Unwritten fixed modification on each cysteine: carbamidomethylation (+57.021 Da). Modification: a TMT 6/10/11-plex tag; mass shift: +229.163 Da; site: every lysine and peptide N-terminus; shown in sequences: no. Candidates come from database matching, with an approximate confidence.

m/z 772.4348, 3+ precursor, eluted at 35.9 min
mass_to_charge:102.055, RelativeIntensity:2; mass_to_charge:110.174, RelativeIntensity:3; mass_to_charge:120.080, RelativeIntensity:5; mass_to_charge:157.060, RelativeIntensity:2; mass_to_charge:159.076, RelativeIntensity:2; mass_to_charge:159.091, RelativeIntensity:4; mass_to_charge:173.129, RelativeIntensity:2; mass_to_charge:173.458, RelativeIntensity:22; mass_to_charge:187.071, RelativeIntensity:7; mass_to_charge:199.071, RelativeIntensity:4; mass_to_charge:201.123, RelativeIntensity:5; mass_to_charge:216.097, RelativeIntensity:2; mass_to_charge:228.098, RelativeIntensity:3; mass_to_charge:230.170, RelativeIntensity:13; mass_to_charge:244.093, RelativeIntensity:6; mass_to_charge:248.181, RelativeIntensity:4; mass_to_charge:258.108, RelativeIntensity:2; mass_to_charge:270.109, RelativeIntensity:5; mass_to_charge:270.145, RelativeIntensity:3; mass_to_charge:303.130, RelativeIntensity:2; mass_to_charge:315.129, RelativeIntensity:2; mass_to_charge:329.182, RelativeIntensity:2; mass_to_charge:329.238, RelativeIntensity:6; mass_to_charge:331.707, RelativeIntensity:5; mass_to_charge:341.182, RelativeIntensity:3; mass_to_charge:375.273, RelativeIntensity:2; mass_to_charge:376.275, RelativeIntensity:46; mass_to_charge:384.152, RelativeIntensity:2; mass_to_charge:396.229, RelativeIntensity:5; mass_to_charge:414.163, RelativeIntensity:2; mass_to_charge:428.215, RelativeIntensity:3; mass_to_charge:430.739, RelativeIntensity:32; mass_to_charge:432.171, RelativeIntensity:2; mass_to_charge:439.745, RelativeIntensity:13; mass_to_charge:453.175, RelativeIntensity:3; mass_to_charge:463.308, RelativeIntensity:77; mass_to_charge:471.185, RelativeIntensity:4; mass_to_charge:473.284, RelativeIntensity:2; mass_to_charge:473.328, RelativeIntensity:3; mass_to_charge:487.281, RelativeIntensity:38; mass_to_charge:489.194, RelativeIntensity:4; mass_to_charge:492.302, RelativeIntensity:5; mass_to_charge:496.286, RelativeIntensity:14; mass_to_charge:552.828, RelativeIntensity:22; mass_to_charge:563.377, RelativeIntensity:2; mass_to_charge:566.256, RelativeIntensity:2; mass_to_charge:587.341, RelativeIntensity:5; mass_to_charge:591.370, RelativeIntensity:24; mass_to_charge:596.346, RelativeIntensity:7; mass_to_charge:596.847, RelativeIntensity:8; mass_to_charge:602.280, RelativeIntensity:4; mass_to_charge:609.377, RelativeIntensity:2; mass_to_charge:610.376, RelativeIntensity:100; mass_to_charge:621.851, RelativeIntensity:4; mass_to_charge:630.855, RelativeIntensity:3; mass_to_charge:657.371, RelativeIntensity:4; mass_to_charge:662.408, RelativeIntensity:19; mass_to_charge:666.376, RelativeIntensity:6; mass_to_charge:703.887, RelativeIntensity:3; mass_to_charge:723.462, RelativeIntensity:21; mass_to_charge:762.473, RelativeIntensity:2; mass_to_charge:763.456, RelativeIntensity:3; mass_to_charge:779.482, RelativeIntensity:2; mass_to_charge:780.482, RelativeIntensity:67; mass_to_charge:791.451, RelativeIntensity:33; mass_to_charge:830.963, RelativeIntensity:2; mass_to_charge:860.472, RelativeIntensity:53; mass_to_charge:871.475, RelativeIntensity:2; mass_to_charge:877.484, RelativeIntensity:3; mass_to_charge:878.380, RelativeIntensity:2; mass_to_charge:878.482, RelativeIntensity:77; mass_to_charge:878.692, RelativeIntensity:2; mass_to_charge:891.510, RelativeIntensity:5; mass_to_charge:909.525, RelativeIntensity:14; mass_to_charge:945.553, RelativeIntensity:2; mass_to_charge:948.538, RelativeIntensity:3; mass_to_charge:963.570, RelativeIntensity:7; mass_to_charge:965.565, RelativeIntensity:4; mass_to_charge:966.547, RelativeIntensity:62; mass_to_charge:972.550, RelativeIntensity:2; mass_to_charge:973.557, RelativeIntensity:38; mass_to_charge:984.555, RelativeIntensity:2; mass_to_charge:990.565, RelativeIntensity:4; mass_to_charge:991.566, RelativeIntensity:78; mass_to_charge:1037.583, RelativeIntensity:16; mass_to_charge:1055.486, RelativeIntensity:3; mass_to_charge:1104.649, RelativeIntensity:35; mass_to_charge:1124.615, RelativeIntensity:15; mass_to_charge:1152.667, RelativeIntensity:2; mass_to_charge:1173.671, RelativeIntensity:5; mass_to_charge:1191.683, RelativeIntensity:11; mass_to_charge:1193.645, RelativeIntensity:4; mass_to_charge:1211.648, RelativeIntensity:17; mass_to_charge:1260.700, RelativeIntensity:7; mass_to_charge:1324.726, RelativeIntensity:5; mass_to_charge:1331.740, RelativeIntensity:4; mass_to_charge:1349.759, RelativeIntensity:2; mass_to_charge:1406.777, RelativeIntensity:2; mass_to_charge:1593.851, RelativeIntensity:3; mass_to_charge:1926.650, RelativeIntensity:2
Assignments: y1 (376.275), y2 (463.308), y3 (610.376), y4 (723.462), y5 (780.482), y6 (909.525), y7 (966.547), y8 (1037.583), y9 (1124.615), y10 (1211.648), y11 (1324.726), b1 (329.238), b2 (492.302), b3 (591.370), b4 (662.408), b5 (791.451), b6 (878.482), b7 (991.566), b8 (1104.649), b9 (1191.683), b11 (1349.759), b12 (1406.777), y5-18 (762.473), y5-17 (763.456), y6-18 (891.510), y7-18 (948.538), y10-18 (1193.645), b6-18 (860.472), b7-18 (973.557), b9-18 (1173.671), b10-18 (1260.700), b11-18 (1331.740), a3 (563.377), a7 (963.570), int SA (159.076), int SL-28 (173.129), int GE (187.071), int SL (201.123), int SAG (216.097), int GEG (244.093), int AGE (258.108), int SSAG (303.130), int AGEG (315.129), immonium E (102.055), immonium F (120.080), cleaved tag (230.170)
Proposed peptide: VYVAESLISSAGEGLFSK
Match confidence: firm, 99%
Modified residues: only the fixed ones
Molecular formula: C100[13C]8H173N21[15N]2O32
Monoisotopic mass: 2314.2826 Da
From protein: Histone-lysine N-methyltransferase SETD7 (SETD7, Q8WTS6)
Position in protein: 216-233
Organism: Homo sapiens
Order not fixed by the main ion series: none

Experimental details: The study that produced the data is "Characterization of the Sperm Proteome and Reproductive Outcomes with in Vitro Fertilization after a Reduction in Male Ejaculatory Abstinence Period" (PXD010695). The specimen is from Homo sapiens. The sample: material: sperm from semen; clinical group: normal. Digestion: trypsin. The instrument in this experiment was Orbitrap Fusion; ions were fragmented by HCD.